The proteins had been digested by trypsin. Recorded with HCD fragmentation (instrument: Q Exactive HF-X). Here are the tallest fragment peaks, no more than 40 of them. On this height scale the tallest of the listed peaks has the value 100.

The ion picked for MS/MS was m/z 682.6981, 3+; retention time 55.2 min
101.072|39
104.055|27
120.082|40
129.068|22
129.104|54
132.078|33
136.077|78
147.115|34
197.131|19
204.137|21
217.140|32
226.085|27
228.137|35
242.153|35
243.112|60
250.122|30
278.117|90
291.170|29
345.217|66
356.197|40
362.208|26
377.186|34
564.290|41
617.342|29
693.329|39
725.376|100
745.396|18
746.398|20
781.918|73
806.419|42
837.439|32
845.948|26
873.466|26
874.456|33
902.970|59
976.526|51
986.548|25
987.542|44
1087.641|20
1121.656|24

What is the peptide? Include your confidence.
GALNQITDEKGLLEAMASGK 0.99

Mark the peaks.
y14++ 725.376, y15++ 781.918, NQ internal 243.112, y17++ 902.970, y1-H2O 129.104, y10 976.526, y8 806.419, y6 564.290, b4 356.197, y7 693.329, a2 101.072, LN internal 228.137, b3 242.153, y1 147.115, y16-NH3++ 837.439, y3 291.170, y12++ 617.342, imm M 104.055, y4 362.208, y16++ 845.948, b2 129.068, y2 204.137

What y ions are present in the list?
y1, y2, y3, y4, y6, y7, y8, y10, y12, y14, y15, y16 and y17.

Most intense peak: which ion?
Identity of m/z 725.376: y14++ - the last 14 residues (TDEKGLLEAMASGK), charge 2+.